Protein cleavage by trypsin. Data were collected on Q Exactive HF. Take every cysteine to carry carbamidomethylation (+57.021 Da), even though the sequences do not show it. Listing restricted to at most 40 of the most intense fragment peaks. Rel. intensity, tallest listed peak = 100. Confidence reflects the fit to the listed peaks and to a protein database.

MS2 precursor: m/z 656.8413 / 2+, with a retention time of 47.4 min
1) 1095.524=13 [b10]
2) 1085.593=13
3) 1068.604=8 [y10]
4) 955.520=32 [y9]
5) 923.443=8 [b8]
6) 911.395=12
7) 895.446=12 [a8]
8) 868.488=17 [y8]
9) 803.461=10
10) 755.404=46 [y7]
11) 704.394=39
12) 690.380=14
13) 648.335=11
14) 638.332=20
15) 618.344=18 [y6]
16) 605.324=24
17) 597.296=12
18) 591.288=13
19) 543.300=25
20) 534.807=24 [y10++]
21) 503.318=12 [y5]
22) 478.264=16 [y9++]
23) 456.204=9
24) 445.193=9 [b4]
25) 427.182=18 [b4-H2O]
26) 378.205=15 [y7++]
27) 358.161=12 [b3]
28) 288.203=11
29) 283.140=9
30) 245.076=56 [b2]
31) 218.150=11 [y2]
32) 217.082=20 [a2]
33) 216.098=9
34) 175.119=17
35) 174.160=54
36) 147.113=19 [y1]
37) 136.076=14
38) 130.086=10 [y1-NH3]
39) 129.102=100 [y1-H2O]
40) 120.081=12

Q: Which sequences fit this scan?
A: DELSIHDLATAK
How sure: high

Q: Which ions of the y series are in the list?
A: y1, y2, y5, y6, y7, y8, y9 and y10.

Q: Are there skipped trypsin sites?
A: None.

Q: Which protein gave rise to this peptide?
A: DNA helicase (chd9, A0A165BUG4, Lactiplantibacillus plantarum), residues 147 to 158; the same sequence is also encoded elsewhere (other genes: 1).

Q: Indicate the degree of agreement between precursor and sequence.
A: A theoretical m/z of 656.8408 puts the error at +0.8 ppm.